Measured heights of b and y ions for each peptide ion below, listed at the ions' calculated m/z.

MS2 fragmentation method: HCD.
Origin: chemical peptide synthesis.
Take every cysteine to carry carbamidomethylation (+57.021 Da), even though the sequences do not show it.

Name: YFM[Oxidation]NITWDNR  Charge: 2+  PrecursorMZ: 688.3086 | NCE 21
175.119 40 y1
289.162 148 y2
311.139 118 b2
404.189 147 y3
458.174 158 b3
533.243 391 y8++
572.217 78 b4
590.268 303 y4
606.777 196 y9++
685.301 279 b5
691.316 999 y5
786.349 62 b6
804.400 100 y6
918.443 334 y7
1065.478 307 y8
1087.455 54 b8

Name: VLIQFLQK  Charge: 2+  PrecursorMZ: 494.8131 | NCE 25
147.113 46 y1
213.160 462 b2
275.171 46 y2
326.244 36 b3
332.195 3 y5++
388.255 34 y3
388.737 194 y6++
445.279 61 y7++
454.302 14 b4
535.324 141 y4
601.371 21 b5
663.382 307 y5
714.455 13 b6
776.466 999 y6
842.513 12 b7
889.551 184 y7

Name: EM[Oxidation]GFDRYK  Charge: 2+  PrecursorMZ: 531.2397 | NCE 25
147.113 152 y1
277.085 240 b2
310.176 96 y2
334.107 32 b3
364.690 24 y5++
376.655 8 b6++
393.201 150 y6++
458.187 27 b7++
466.277 400 y3
466.718 519 y7++
481.175 18 b4
581.304 241 y4
596.202 66 b5
728.373 92 y5
752.303 51 b6
785.394 999 y6
915.367 141 b7
932.429 11 y7

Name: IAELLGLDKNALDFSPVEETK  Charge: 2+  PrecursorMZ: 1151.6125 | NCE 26
147.113 59 y1
185.128 89 b2
248.160 358 y2
314.171 429 b3
377.203 231 y3
427.255 462 b4
506.246 322 y4
540.339 280 b5
597.361 325 b6
683.882 58 b13++
702.367 999 y6
710.445 227 b7
739.380 39 y13++
789.399 500 y7
825.472 241 b8
853.436 60 y15++
881.947 279 y16++
936.467 833 y8
938.489 214 y17++
953.567 52 b9
963.515 55 b18++
995.031 410 y18++
1028.036 93 b19++
1051.494 408 y9
1059.552 230 y19++
1067.609 187 b10
1078.560 43 b20++
1095.070 130 y20++
1138.647 236 b11
1164.578 292 y10
1235.615 194 y11
1251.731 300 b12
1349.658 324 y12
1366.758 720 b13
1477.753 402 y13
1513.826 268 b14
1592.780 401 y14
1600.858 404 b15
1705.864 120 y15
1762.886 396 y16
1796.979 119 b17
1875.970 101 y17
1926.022 101 b18

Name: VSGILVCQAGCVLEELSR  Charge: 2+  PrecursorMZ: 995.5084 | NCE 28
175.119 79 y1
244.129 96 b3
262.151 190 y2
357.213 304 b4
375.235 135 y3
470.297 608 b5
504.278 211 y4
569.366 285 b6
633.320 211 y5
746.404 224 y6
817.405 83 y14++
845.473 129 y7
857.455 146 b8
928.492 111 b9
1005.503 150 y8
1062.525 638 y9
1133.562 416 y10
1244.613 101 b12
1261.620 269 y11
1421.651 999 y12
1520.720 369 y13
1633.804 174 y14

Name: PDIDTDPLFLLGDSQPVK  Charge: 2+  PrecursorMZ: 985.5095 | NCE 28
147.113 77 y1
213.087 379 b2
326.171 231 b3
343.234 312 y3
441.198 381 b4
471.293 67 y4
542.246 147 b5
558.325 173 y5
657.273 963 b6
657.377 35 y12++
673.352 52 y6
730.373 420 y7
843.457 320 y8
867.409 130 b8
956.541 275 y9
1014.478 147 b9
1103.609 207 y10
1127.562 113 b10
1216.694 36 y11
1240.646 75 b11
1313.746 999 y12
1428.773 199 y13
1529.821 100 y14
1644.848 88 y15

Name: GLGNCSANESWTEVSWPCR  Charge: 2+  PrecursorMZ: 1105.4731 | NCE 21
175.119 39 y1
432.202 999 y3
502.208 37 b5
618.282 222 y4
660.277 44 b7
705.314 518 y5
774.320 22 b8
804.382 144 y6
903.362 73 b9
933.425 95 y7
934.888 28 y15++
990.395 69 b10
991.910 42 y16++
1020.420 190 y17++
1034.472 192 y8
1176.474 50 b11
1220.552 130 y9
1277.521 32 b12
1307.584 176 y10
1406.564 71 b13
1436.626 39 y11
1505.633 175 b14
1550.669 102 y12
1592.665 83 b15
1621.706 31 y13
1708.738 83 y14
1778.744 197 b16

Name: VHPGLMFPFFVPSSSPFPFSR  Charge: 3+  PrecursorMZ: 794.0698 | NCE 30
175.119 52 y1
237.135 57 b2
391.705 18 b7++
440.231 103 b8++
506.272 115 y4
513.765 80 b9++
554.775 248 y10++
587.299 27 b10++
635.333 71 b6
750.393 345 y6
782.402 332 b7
837.425 89 y7
924.457 139 y8
1011.489 156 y9
1026.523 295 b9
1108.542 999 y10
1173.591 210 b10
1272.660 185 b11

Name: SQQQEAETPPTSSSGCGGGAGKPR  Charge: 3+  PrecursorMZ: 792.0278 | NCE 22
216.098 286 b2
272.172 30 y2
344.156 232 b3
458.725 12 y10++
472.215 174 b4
545.757 17 y12++
589.273 23 y13++
601.258 222 b5
639.796 11 y14++
672.295 129 b6
688.323 23 y15++
736.849 999 y16++
787.373 613 y17++
801.337 118 b7
851.894 424 y18++
887.413 688 y19++
902.385 156 b8
951.934 429 y20++
1015.963 332 y21++
1079.993 238 y22++
1090.506 14 y12